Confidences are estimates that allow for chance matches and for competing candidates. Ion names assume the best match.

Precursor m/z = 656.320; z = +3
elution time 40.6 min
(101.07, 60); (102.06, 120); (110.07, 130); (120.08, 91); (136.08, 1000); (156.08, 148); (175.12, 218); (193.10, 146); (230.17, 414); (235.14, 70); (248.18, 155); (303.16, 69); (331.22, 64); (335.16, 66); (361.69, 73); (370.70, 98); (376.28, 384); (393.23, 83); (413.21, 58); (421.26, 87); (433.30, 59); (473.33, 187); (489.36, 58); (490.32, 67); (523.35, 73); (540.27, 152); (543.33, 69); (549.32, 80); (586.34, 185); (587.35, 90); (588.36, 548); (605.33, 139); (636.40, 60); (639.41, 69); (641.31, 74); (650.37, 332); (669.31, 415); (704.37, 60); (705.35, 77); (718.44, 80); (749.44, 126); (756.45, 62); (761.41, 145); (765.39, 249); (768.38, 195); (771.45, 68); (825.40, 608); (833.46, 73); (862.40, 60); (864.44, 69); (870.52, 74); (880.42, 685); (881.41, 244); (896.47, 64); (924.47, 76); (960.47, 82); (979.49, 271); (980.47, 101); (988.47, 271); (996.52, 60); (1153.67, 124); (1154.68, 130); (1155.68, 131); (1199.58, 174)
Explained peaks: {"imm(Q)": 101.07, "imm(E)": 102.06, "imm(F)": 120.08, "imm(Y)": 136.08, "y1": 175.12, "tag ion": 230.17, "b1": 393.23, "y3": 421.26, "b2": 540.27, "y4": 549.32, "y5": 650.37, "b3": 669.31, "y12-H2O++": 705.35, "b5-CH4SO": 761.41, "y6": 765.39, "b4": 768.38, "b5": 825.40, "y7": 880.42, "b6-CH4SO": 924.47, "a6": 960.47, "y8": 979.49, "b6": 988.47, "y10": 1199.58}
Assignment: [TMT6plex]-YM[Oxidation]EVGYVDDTQFVR
Chance of being right: 0.99
Also possible: none found
Mods: a TMT 6/10/11-plex tag on the N-terminus and oxidation on M2; Chemical formula: C85[13C]4H132N19[15N]O28S; Explained intensity: 56%; Cleavages seen: 12 of 13; Observed mass: 1965.938 Da

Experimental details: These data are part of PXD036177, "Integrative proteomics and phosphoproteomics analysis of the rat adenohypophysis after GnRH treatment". Species sampled: Rattus norvegicus. Recorded for this sample: material: adenohypophysis; multiplexed conditions: negative control and GnRH (gonadorelin) treated. Peptides were generated by digestion with trypsin. Data were collected with HCD fragmentation on Q Exactive HF.